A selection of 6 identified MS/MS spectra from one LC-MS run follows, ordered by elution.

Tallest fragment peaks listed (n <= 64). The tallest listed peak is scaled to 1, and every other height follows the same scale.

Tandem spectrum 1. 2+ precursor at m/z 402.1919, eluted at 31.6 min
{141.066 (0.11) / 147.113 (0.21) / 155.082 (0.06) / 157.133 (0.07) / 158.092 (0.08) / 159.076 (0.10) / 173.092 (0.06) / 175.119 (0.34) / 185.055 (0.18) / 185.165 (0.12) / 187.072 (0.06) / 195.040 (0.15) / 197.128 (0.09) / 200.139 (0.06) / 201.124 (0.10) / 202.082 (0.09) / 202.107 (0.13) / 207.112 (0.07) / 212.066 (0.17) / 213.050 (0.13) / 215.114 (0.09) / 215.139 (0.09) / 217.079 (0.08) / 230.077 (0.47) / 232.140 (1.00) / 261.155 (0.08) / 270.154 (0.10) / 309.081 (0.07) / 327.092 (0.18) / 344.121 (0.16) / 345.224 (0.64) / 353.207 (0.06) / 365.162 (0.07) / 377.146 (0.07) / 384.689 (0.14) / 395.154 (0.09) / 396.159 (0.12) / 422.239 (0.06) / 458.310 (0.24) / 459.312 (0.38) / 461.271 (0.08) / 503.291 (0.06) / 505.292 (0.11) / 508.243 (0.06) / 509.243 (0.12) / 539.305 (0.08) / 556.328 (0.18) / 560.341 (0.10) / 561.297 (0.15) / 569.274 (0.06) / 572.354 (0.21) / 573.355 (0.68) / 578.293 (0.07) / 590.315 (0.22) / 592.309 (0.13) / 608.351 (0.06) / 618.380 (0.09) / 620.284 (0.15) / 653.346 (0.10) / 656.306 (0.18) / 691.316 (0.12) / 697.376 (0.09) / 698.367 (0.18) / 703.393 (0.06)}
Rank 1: FSM[+15.9949]AGFK (prob. 90%)
Protein's organism: Bos taurus
Assigned peaks:
147.113 y1
207.112 a2
422.239 y4
569.274 y5
592.309 y6-CH4SO
656.306 y6
Likely co-fragmented peptide: DNNLLGR [z=2] - y1 175.119, b2 230.077, y2 232.140, b3 344.121, y3 345.224, y4 458.310, y5 572.354

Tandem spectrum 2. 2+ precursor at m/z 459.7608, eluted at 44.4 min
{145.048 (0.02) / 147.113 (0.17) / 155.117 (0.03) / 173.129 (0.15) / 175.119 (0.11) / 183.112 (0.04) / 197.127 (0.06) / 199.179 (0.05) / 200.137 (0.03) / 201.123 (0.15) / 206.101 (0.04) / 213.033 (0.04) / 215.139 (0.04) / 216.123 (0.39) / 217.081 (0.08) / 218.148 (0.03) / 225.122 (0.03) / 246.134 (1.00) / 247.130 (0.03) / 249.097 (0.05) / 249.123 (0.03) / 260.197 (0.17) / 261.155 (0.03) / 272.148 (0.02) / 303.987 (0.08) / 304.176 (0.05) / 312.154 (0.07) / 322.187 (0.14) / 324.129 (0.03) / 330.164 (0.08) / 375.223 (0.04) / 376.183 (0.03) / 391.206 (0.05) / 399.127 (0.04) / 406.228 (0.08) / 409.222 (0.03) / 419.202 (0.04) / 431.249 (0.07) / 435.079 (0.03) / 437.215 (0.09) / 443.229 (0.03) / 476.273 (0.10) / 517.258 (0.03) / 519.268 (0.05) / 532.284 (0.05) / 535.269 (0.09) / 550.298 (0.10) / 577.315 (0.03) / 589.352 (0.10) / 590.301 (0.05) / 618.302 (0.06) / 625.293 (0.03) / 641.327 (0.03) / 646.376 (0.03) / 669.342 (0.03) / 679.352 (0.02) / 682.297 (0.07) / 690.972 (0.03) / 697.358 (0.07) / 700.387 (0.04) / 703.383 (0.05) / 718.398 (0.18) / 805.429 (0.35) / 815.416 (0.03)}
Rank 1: LSEITDLK (prob. 99%)
Protein's organism: Bos taurus
Assigned peaks:
147.113 y1
173.129 a2
183.112 b2-H2O
201.123 b2
260.197 y2
312.154 b3-H2O
330.164 b3
375.223 y3
476.273 y4
589.352 y5
700.387 y6-H2O
718.398 y6
805.429 y7
Likely co-fragmented peptide: EHGLIFM[+15.9949]ETSAK [z=3] - y2 218.148, b3 324.129, y4 406.228, b4 437.215, y5 535.269, b5 550.298

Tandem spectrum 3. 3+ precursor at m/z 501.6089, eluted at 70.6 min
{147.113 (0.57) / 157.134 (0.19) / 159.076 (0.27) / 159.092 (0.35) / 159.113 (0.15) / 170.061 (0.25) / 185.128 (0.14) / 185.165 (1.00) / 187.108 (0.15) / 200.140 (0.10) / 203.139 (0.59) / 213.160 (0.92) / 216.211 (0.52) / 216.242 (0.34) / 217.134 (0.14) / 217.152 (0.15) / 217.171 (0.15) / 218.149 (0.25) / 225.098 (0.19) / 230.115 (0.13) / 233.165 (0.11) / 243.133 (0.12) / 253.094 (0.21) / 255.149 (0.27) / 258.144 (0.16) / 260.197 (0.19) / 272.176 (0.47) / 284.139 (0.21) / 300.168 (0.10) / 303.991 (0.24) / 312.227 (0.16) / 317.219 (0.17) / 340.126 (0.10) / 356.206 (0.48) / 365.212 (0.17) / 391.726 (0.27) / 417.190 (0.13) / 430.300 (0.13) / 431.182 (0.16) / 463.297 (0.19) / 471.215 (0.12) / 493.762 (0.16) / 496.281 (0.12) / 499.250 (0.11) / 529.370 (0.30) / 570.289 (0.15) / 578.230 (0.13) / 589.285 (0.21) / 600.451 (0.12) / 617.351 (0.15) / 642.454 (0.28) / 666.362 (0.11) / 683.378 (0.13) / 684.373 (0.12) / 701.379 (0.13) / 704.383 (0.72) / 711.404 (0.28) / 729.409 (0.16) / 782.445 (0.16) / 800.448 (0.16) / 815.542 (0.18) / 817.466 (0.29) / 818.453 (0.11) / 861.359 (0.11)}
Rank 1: DHSHTPWIVIVAK (prob. 99%)
Protein's organism: Bos taurus
Assigned peaks:
147.113 y1
159.092 Imm-W
159.113 y3(2+)
200.140 y2-H2O
218.149 y2
225.098 a2
253.094 b2
312.227 int(VIV)
317.219 y3
340.126 b3
430.300 y4
431.182 b7(2+)
463.297 y8(2+)
529.370 y5
578.230 b5
617.351 y11-NH3(2+)
642.454 y6
861.359 b7

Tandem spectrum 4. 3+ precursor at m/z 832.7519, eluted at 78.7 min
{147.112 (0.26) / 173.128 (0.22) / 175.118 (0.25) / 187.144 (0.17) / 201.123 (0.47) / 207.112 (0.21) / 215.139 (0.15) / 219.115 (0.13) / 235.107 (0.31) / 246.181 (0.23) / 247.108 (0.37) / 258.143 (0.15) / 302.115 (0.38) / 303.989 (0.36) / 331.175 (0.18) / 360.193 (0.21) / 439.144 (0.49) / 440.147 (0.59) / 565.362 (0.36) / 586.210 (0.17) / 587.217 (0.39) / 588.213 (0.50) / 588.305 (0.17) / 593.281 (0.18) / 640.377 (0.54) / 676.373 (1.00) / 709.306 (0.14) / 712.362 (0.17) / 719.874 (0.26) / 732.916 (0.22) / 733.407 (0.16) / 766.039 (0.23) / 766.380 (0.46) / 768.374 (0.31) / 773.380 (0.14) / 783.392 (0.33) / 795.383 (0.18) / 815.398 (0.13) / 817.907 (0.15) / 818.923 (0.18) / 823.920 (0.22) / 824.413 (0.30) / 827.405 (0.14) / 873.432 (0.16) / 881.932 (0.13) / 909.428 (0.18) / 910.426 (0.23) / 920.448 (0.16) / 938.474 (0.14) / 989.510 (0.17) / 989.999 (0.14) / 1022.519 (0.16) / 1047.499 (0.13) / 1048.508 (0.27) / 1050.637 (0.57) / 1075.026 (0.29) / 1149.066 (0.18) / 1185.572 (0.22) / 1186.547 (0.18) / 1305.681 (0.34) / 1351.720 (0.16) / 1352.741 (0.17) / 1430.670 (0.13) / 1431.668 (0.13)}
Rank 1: LSFGDTLQVHNVHGAFNALGGADR (prob. 99%)
Protein's organism: Bos taurus
Assigned peaks:
173.128 a2
175.118 y1
201.123 b2
588.305 y6
593.281 y12(2+)
766.039 y22(3+)
768.374 y15(2+)
773.380 y8
817.907 y16(2+)
873.432 y17-NH3(2+)
881.932 y17(2+)
910.426 b17-H2O(2+)
920.448 y9
938.474 y18(2+)
1048.508 y11
1075.026 y21(2+)
1185.572 y12
1431.668 b13-NH3

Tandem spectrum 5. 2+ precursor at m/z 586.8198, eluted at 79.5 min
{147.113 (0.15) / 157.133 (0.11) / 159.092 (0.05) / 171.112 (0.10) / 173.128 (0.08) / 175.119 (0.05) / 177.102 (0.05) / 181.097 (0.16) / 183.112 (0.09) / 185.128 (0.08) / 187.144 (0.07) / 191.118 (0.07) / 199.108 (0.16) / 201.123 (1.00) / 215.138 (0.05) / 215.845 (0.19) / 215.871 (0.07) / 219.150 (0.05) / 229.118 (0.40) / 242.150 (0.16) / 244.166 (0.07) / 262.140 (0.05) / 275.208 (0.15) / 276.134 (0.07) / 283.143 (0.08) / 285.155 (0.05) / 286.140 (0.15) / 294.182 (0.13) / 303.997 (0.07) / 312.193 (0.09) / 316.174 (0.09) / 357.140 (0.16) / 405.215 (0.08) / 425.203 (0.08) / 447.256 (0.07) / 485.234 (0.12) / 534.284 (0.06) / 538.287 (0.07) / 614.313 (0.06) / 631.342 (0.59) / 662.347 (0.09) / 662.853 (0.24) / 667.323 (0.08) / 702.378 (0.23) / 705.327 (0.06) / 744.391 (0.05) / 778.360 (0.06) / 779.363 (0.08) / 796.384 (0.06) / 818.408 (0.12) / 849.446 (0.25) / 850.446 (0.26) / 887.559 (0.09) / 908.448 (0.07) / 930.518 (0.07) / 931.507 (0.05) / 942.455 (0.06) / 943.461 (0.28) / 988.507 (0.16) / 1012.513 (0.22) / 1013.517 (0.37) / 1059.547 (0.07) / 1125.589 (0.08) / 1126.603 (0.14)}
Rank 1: LAGLLQDWEK (prob. 90%)
Protein's organism: Bos taurus
Assigned peaks:
147.113 y1
157.133 a2
159.092 Imm-W
185.128 b2
242.150 b3
705.327 y5
818.408 y6
988.507 y8
1059.547 y9

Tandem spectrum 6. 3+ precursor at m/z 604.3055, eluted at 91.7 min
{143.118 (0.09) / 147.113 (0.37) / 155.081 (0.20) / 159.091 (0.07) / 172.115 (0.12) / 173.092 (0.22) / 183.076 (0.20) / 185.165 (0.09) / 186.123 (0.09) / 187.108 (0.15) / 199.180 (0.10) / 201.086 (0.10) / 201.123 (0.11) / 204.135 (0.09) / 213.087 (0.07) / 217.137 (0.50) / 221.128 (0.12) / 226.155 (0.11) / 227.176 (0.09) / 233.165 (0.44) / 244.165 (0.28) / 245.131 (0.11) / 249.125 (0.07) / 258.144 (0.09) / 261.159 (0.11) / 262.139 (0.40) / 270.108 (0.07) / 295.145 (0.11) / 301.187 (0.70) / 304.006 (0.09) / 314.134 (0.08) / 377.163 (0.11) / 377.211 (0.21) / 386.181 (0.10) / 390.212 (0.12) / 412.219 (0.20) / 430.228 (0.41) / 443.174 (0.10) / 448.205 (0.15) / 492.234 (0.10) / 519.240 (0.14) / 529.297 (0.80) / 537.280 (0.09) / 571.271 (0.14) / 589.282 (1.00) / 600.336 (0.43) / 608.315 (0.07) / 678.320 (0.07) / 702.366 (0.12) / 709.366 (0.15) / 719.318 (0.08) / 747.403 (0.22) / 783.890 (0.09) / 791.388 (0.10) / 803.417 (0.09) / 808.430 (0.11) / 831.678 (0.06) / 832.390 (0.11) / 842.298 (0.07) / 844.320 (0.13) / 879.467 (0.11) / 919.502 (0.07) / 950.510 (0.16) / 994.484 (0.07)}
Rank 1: [+42.0106]-M[+15.9949]LTAEEKAAVTAFWGK (prob. 90%)
Protein's organism: Bos taurus
Assigned peaks:
147.113 y1
159.091 Imm-W
186.123 y2-H2O
187.108 y2-NH3
204.135 y2
386.181 b3-H2O
390.212 y3
537.280 y4
608.315 y5
709.366 y6
808.430 y7
879.467 y8
950.510 y9

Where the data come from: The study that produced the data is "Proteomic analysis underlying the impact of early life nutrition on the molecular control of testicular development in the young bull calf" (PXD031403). The sample was obtained from Bos taurus. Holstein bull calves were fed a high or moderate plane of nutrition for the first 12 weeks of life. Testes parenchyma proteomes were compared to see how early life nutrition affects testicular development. Conditions of this sample: material: testes parenchyma. The protease here was trypsin. Which instrument and fragmentation? Q Exactive and HCD.